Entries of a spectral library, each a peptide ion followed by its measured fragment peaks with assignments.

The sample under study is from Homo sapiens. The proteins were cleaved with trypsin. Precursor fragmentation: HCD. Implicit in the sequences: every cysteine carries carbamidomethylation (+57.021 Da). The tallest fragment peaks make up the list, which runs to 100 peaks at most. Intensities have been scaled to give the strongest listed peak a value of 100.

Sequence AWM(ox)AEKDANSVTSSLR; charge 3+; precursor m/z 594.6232
1178.628 ... 2
1177.608 ... 3
1120.484 ... 3 <b10>
1102.468 ... 3 <b10-H2O>
1049.525 ... 14 <y10>
1033.440 ... 3 <b9>
1032.506 ... 3 <y10-NH3>
1031.507 ... 1 <y10-H2O>
958.485 ... 5
934.501 ... 8 <y9>
919.400 ... 5 <b8>
917.397 ... 2
865.458 ... 1
863.472 ... 9
861.426 ... 4
848.363 ... 2 <b7>
790.391 ... 4
776.318 ... 2
770.367 ... 1
762.870 ... 21 <y14^2>
754.360 ... 5 <y14-NH3^2>
753.870 ... 4 <y14-H2O^2>
749.416 ... 18 <y7>
745.361 ... 1
730.870 ... 9 <y14-CH4SO^2>
722.361 ... 4
721.868 ... 1
717.340 ... 2
716.320 ... 2
698.313 ... 1
689.354 ... 9 <y13^2>
680.846 ... 3 <y13-NH3^2>
680.343 ... 2 <y13-H2O^2>
662.384 ... 19 <y6>
662.285 ... 2
653.833 ... 3 <y12^2>
644.828 ... 2 <y12-H2O^2>
629.288 ... 2
605.243 ... 3 <b5>
602.331 ... 3
598.285 ... 2
591.245 ... 2
589.314 ... 8 <y11^2>
580.803 ... 2 <y11-NH3^2>
577.279 ... 9
573.770 ... 3
564.765 ... 2
563.316 ... 100 <y5>
560.742 ... 3 <b10^2>
552.239 ... 3 <b10-H2O^2 13C>
551.739 ... 3 <b10-H2O^2>
549.283 ... 4
546.292 ... 3 <y5-NH3>
545.305 ... 4 <y5-H2O>
538.231 ... 1
525.224 ... 1
519.291 ... 4
517.235 ... 1
516.243 ... 3
481.203 ... 1
479.744 ... 8
476.198 ... 2 <b4>
462.268 ... 24 <y4>
460.206 ... 1 <b8^2>
448.217 ... 2
444.207 ... 1 <internal-AEKD>
426.199 ... 2
424.684 ... 1 <b7^2>
412.182 ... 1
405.160 ... 9 <b3>
375.236 ... 7 <y3>
358.209 ... 2 <y3-NH3>
348.124 ... 4 <internal-M(ox)AE>
341.163 ... 3 <b3-CH4SO>
334.123 ... 1 <internal-WM(ox)>
313.166 ... 1
288.203 ... 3 <y2>
271.177 ... 2 <y2-NH3>
258.125 ... 22 <b2>
253.097 ... 3
240.135 ... 5
230.129 ... 21 <a2>
226.120 ... 1
219.080 ... 6 <internal-M(ox)A>
213.103 ... 2
203.122 ... 3
201.124 ... 2 <internal-VT>
191.085 ... 2 <internal-M(ox)A-CO>
187.087 ... 20
185.108 ... 1
175.120 ... 8 <y1>
173.129 ... 1 <internal-VT-CO>
170.061 ... 3
159.113 ... 4
159.092 ... 5 <W immonium>
155.082 ... 2
141.102 ... 2
132.081 ... 10
130.066 ... 4
129.103 ... 8
Chance of being right: 99%

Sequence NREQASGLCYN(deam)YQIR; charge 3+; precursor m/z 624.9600
1488.727 ... 5
1044.545 ... 5
1017.451 ... 6 <y7>
945.462 ... 45
928.449 ... 10
857.435 ... 13 <y6>
829.432 ... 5
828.453 ... 20
743.345 ... 21 <b7>
726.324 ... 4 <b7-NH3>
715.353 ... 5 <a7>
702.391 ... 13
694.363 ... 17 <y5>
598.976 ... 4
579.327 ... 37 <y4>
573.352 ... 15
518.311 ... 6
463.302 ... 4
416.267 ... 4 <y3>
376.281 ... 8
375.681 ... 15
292.136 ... 4
289.518 ... 3
288.204 ... 5 <y2>
283.143 ... 6
280.365 ... 3
276.176 ... 38
272.178 ... 12
271.182 ... 3 <y2-NH3>
255.149 ... 16
244.096 ... 3
231.153 ... 12
230.174 ... 30
226.123 ... 10
222.309 ... 3
198.461 ... 3
190.385 ... 3
177.102 ... 100
175.122 ... 21 <y1>
161.171 ... 3
158.095 ... 3 <y1-NH3>
143.120 ... 3
136.076 ... 32 <Y immonium>
133.045 ... 16 <C(cam) immonium>
132.083 ... 17
130.141 ... 23
129.133 ... 12
129.125 ... 3
128.136 ... 18
127.127 ... 32
126.128 ... 20
120.082 ... 6
116.073 ... 4
115.088 ... 6
101.072 ... 6 <Q immonium>
Chance of being right: 99%

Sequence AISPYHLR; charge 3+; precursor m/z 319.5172
772.414 ... 4 <y6>
685.381 ... 21 <y5>
622.319 ... 3
621.312 ... 3
598.314 ... 5
588.328 ... 70 <y4>
571.302 ... 5 <y4-NH3>
537.314 ... 5
508.272 ... 6
492.264 ... 5
484.255 ... 15
474.329 ... 3
435.275 ... 6
425.265 ... 63 <y3>
424.229 ... 6
423.225 ... 3
414.216 ... 4 <internal-YHL>
408.235 ... 9 <y3-NH3>
405.228 ... 3
398.186 ... 4 <internal-PYH>
391.703 ... 3
388.205 ... 3
386.711 ... 17 <y6^2>
377.707 ... 3 <y6-H2O^2>
361.246 ... 3
361.201 ... 27
344.205 ... 3
343.194 ... 47 <y5^2>
341.221 ... 3
338.184 ... 5
330.148 ... 5
322.189 ... 11
309.663 ... 18
306.161 ... 3
301.131 ... 16 <internal-YH>
294.668 ... 12 <y4^2>
288.205 ... 27 <y2>
284.104 ... 4
276.157 ... 4
275.126 ... 3
274.188 ... 3
273.139 ... 4
271.177 ... 4 <y2-NH3>
261.159 ... 5
261.125 ... 5 <internal-PY>
260.198 ... 7
258.148 ... 6
258.124 ... 3
251.152 ... 9 <internal-HL>
249.161 ... 5
249.125 ... 3
244.167 ... 4 <a3>
234.127 ... 4
233.165 ... 6
233.130 ... 25 <internal-PY-CO>
231.114 ... 17
230.131 ... 10
223.157 ... 6 <internal-HL-CO>
215.141 ... 5
213.136 ... 17 <y3^2>
201.125 ... 16 <internal-IS>
187.146 ... 5
186.093 ... 6
185.166 ... 12
185.130 ... 9 <b2>
185.093 ... 19 <internal-SP>
183.114 ... 5 <internal-IS-H2O>
175.120 ... 94 <y1>
175.074 ... 4
173.130 ... 19 <internal-IS-CO>
172.590 ... 3
171.151 ... 3
170.061 ... 6
167.082 ... 3 <internal-SP-H2O>
166.062 ... 5
159.093 ... 32
158.092 ... 11 <y1-NH3>
157.135 ... 83 <a2>
157.109 ... 3 <y1-H2O>
157.098 ... 39 <internal-SP-CO>
155.119 ... 3
147.114 ... 29
141.103 ... 4
138.067 ... 4
136.077 ... 60 <Y immonium>
132.082 ... 5
130.098 ... 4
130.087 ... 20
130.066 ... 6
130.051 ... 3
129.103 ... 29
120.082 ... 100
119.050 ... 6
116.072 ... 9
115.088 ... 4
112.088 ... 8 <R-NH3 immonium>
110.072 ... 62 <H immonium>
103.055 ... 6
102.056 ... 3
101.072 ... 4
Chance of being right: 99%

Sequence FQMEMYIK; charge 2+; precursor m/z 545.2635
983.547 ... 2
942.451 ... 2 <y7>
925.423 ... 6 <y7-NH3>
861.457 ... 3
814.387 ... 16 <y6>
730.415 ... 2
683.351 ... 5 <y5>
647.425 ... 2
631.348 ... 2
555.196 ... 4 <internal-MEMY>
554.306 ... 5 <y4>
537.242 ... 1 <internal-EMYI>
535.262 ... 1
527.200 ... 3
503.169 ... 3
462.723 ... 4 <y7-H2O^2>
427.168 ... 2
424.156 ... 3 <internal-EMY>
423.263 ... 5 <y3>
392.133 ... 10 <internal-MEM>
372.125 ... 4
295.113 ... 3 <internal-MY>
288.205 ... 1
286.142 ... 2
276.136 ... 9 <b2>
267.119 ... 3 <internal-MY-CO>
261.092 ... 12 <internal-ME>
260.199 ... 8 <y2>
259.110 ... 6 <b2-NH3>
249.162 ... 2
242.082 ... 4
235.148 ... 2
234.147 ... 2
233.096 ... 1 <internal-ME-CO>
227.177 ... 4
215.141 ... 2
203.121 ... 2
201.125 ... 4
200.142 ... 1
199.182 ... 4
187.145 ... 2
186.093 ... 3
185.166 ... 2
183.150 ... 1
175.120 ... 3
173.130 ... 2
167.082 ... 3
165.103 ... 28
159.078 ... 2
147.114 ... 14 <y1>
136.077 ... 12 <Y immonium>
131.083 ... 1
131.050 ... 3
130.087 ... 9 <y1-NH3>
129.103 ... 14 <y1-H2O>
120.082 ... 100 <F immonium>
116.072 ... 2
110.072 ... 8
104.054 ... 4 <M immonium>
103.055 ... 6
102.056 ... 3 <E immonium>
101.072 ... 3 <Q immonium>
Chance of being right: 99%